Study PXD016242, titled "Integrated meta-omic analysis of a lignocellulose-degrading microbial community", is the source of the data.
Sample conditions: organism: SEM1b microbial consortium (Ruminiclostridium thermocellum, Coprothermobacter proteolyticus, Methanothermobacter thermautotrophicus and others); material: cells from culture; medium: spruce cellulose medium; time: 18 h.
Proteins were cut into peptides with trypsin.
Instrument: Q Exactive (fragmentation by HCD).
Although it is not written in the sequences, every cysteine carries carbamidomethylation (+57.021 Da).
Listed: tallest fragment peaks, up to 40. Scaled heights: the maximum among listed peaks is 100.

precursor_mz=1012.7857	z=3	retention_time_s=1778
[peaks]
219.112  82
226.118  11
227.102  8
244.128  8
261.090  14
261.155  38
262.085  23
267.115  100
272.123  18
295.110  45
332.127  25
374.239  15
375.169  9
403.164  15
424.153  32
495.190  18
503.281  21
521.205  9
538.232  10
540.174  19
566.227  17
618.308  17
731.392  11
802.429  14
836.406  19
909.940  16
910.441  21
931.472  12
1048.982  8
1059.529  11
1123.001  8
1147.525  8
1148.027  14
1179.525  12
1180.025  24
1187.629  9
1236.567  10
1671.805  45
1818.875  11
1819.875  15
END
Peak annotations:
| m/z | ion |
|---|---|
| 261.155 | y2 +NK |
| 374.239 | y3 +I |
| 503.281 | y4 +E |
| 618.308 | y5 +D |
| 731.392 | y6 +L |
| 802.429 | y7 +A |
| 931.472 | y8 +E |
| 1059.529 | y9 +Q |
| 1187.629 | y10 +K |
| 1671.805 | y14 |
| 836.406 | y14^2+ |
| 1818.875 | y15 +F |
| 909.940 | y15^2+ |
| 1048.982 | y17^2+ +YD |
| 1179.525 | y19^2+ +NM[+15.9949] |
| 295.110 | b2 +YM |
| 424.153 | b3 +E |
| 495.190 | b4 +A |
| 566.227 | b5 +A |
| 244.128 | y2-NH3 |
| 1147.525 | y19-CH4SO^2+ |
| 267.115 | a2 |
| 538.232 | a5 |
| 227.102 | int PE |
| 261.090 | int ME |
| 262.085 | int NM[+15.9949] |
| 272.123 | int EAA |
| 332.127 | int MEA |
| 375.169 | int INM[+15.9949] |
| 403.164 | int MEAA |
| 540.174 | int NM[+15.9949]YD |
| 910.441 | y15^2+ isotope |
| 1148.027 | y19-CH4SO^2+ isotope |
| 1180.025 | y19^2+ isotope |
| 1819.875 | y15 isotope |
Proposed peptide: YMEAAINM[+15.9949]YDFPEEEKQEALDEINK
Confidence in the match: 99%
Next best: -
Chemical formula: C132H198N30O48S2 | Error: -2.1 ppm | Source protein: Copper amine oxidase-like domain-containing protein (Cthe_1912, A3DGQ2) | Residues: 254-278 | Stretches of unproven order: Y1-M2, N7-M8, Y9-D10, P12-E15, N24-K25